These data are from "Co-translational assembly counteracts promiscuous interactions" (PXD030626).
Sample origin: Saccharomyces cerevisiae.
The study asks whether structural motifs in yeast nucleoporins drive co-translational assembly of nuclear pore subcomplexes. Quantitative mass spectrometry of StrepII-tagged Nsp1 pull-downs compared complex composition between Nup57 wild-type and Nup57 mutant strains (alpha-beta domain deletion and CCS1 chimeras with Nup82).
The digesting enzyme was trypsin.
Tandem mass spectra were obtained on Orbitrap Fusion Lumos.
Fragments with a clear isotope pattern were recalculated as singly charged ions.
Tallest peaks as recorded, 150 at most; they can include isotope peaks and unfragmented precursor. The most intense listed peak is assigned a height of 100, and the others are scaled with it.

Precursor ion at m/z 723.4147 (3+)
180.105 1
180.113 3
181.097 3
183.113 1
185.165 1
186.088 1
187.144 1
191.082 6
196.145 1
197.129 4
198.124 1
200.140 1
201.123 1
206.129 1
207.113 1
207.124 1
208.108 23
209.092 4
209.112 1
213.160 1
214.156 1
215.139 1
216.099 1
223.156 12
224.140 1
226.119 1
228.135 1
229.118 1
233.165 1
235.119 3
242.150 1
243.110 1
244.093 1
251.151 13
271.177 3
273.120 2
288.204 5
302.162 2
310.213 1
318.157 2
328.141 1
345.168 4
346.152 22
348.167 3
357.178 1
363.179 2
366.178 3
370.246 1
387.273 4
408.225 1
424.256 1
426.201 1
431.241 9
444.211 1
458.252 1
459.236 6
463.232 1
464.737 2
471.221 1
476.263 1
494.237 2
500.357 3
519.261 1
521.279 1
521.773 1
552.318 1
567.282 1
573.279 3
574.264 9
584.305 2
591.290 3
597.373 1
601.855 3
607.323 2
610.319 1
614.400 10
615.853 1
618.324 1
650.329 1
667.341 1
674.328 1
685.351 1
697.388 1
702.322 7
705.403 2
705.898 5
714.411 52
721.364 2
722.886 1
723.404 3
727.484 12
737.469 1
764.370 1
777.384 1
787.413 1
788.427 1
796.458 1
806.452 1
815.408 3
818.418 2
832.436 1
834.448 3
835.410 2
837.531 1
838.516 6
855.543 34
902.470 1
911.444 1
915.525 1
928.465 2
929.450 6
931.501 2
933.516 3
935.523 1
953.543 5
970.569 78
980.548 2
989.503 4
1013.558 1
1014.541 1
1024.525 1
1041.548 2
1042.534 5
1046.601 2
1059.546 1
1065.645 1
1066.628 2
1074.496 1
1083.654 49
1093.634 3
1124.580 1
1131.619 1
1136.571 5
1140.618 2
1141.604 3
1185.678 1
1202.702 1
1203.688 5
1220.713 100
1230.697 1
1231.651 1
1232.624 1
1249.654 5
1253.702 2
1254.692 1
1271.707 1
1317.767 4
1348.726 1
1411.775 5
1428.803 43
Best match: LDKSQIDEIVLVGGSTRIPK
Estimated confidence: 0.90
Other possibilities: none
Mods: none
Monoisotopic mass: 2167.2212 Da
Matched intensity: 16%
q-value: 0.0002
Precursor neutral mass: 2167.222 Da
Marked peaks:
970.569 → y18 2+
614.400 → y5
929.450 → b8
705.898 → b13 2+
1042.534 → b9
1141.604 → b10
697.388 → b13-NH3 2+
597.373 → y5-NH3
201.123 → a2
521.773 → b9 2+
911.444 → b8-H2O
229.118 → b2
1014.541 → a9
1024.525 → b9-H2O
1124.580 → b10-NH3